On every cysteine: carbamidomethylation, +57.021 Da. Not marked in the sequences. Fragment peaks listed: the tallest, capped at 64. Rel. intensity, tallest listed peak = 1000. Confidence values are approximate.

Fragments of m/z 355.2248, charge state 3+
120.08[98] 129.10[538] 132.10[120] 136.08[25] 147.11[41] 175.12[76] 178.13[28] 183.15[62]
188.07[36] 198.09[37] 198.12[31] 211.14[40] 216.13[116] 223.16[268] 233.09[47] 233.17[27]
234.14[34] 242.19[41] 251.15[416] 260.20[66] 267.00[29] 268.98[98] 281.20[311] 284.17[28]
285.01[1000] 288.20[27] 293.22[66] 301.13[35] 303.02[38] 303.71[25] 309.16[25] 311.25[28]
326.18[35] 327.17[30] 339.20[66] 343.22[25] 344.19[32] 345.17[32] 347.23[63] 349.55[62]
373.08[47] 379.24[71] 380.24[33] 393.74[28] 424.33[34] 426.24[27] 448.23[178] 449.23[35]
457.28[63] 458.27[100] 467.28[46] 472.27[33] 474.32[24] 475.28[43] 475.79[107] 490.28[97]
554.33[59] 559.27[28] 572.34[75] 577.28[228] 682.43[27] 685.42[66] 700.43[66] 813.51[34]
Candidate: HLKPLQSKL, probability 0.98
PTMs: none
Error: -2.2 ppm
Cleavages seen: 6 of 8
Fragment ions:
y1: 132.10
a2: 223.16
y2-H2O: 242.19
b2: 251.15
y2: 260.20
internal QSK-H2O: 326.18
internal PLQ: 339.20
y6 2+: 343.22
internal QSK: 344.19
y3: 347.23
p-NH3 3+: 349.55
b3: 379.24
b7-H2O 2+: 393.74
internal PLQS: 426.24
y4-H2O: 457.28
y4-NH3: 458.27
y4: 475.28
internal PLQSK: 554.33
y6: 685.42
y7: 813.51

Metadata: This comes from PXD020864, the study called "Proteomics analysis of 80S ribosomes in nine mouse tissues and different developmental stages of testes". Biological source: Mus musculus. The sample: material: kidney; time: adult; extract: 80S ribosome (monosome) proteins. The peptides result from digestion with trypsin. Fragmentation: HCD; instrument: Orbitrap Fusion Lumos.